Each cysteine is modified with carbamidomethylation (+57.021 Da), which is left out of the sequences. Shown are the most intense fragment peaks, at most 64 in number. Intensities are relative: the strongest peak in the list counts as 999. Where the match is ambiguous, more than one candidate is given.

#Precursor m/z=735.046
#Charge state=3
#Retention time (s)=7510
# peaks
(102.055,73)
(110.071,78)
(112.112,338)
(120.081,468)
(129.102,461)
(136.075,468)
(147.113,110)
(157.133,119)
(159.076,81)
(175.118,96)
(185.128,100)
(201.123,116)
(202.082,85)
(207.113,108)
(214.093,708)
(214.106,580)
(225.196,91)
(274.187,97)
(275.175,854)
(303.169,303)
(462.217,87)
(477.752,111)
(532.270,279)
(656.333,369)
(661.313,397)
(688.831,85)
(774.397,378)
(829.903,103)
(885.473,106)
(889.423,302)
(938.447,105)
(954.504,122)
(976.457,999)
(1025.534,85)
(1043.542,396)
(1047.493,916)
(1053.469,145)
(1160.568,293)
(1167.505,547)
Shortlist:
#1 TKVNSNIGASALASDIEEEVR 99%
Theoretical neutral mass: 2202.1128 Da
Peak labels: E immonium (102.055); internal AL-CO (157.133); internal AS (159.076); y1 (175.118); internal AL (185.128); internal NS (202.082); y2 (274.187); b10-H2O^2 (477.752); y4 (532.270); y5 (661.313); y6 (774.397); b9 (885.473); y7 (889.423); b10-H2O (954.504); y8 (976.457); b11-H2O (1025.534); b11 (1043.542); y9 (1047.493); y10 (1160.568)

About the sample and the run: The sample was prepared from Nautilia sp. PV-1. Digest: trypsin. The mass spectrometer was Q Exactive HF.